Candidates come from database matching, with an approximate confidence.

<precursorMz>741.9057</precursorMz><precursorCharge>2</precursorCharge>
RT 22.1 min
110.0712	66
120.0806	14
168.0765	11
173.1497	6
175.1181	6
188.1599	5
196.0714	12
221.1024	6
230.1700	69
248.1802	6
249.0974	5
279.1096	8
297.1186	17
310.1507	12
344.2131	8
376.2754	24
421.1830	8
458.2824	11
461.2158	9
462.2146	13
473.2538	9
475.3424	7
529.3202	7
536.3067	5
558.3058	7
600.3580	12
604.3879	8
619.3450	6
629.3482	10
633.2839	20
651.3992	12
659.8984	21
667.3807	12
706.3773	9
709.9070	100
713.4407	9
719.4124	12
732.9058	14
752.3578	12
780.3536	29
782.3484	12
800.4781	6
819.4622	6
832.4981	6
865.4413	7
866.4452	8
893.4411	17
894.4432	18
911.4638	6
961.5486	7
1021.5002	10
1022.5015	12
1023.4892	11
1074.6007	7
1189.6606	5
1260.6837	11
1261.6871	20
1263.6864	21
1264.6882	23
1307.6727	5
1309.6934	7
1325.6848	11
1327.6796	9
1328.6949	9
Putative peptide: (tmt)-K(succ)AALSM(ox)C(cam)K(tmt) (40%)
Peak identities:
- 230.1700: cleaved tag
- 376.2754: y1
- 458.2824: b1
- 529.3202: b2
- 536.3067: y2
- 600.3580: b3
- 619.3450: y3-CH4SO
- 706.3773: y4-CH4SO
- 709.9070: precursor-CH4SO++
- 713.4407: b4
- 732.9058: precursor-H2O++
- 752.3578: y4-H2O
- 800.4781: b5
- 819.4622: y5-CH4SO
- 865.4413: y5-H2O
- 866.4452: y5-H2O isotope

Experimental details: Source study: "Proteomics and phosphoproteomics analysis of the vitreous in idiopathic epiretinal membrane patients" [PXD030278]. The sample is from Homo sapiens. Sample conditions: material: vitreous humor. The digesting enzyme was trypsin. MS2 spectra: HCD, acquired on Orbitrap Exploris 480.